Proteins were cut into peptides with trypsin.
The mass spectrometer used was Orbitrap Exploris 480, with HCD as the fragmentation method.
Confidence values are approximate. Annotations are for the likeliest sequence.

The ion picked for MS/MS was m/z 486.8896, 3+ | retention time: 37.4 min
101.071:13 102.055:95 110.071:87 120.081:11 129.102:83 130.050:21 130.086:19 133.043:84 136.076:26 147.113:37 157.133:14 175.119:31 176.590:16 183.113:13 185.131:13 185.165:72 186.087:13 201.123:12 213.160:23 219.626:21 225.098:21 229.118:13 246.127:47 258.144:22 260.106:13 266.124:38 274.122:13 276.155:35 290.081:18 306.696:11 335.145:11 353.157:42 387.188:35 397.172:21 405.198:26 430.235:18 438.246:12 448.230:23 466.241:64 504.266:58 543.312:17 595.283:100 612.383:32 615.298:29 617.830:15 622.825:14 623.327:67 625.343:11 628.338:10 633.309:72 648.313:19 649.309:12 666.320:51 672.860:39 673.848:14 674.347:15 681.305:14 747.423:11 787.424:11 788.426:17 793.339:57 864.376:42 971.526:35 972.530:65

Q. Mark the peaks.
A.
ion	m/z
b5	595.283
E immonium	102.055
H immonium	110.071
C(cam) immonium	133.043
y1-H2O	129.102
y5	633.309
b4	466.241
y4	504.266
y6	793.339
b6	666.320
y7	864.376
b3	353.157
b2	266.124
y1	147.113
y2	276.155
y3-H2O	387.188
y5-H2O	615.298
y3	405.198
b4-H2O	448.230
y2-H2O	258.144
y6(2+)	397.172
b6-H2O	648.313
y1-NH3	130.086
internal C[Carbamidomethyl]E	290.081
Q immonium	101.071
internal SL-H2O	183.113
internal EV	229.118
internal SL	201.123
a4	438.246
b3-H2O	335.145

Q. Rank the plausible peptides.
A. HQSLEAC[Carbamidomethyl]EVEEK (99%)

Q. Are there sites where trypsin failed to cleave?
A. Zero.

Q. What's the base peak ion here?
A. Ion b5 is the peak at m/z 595.283: the first 5 residues (HQSLE), charge 1+.

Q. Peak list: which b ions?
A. b2, b3, b4, b5 and b6.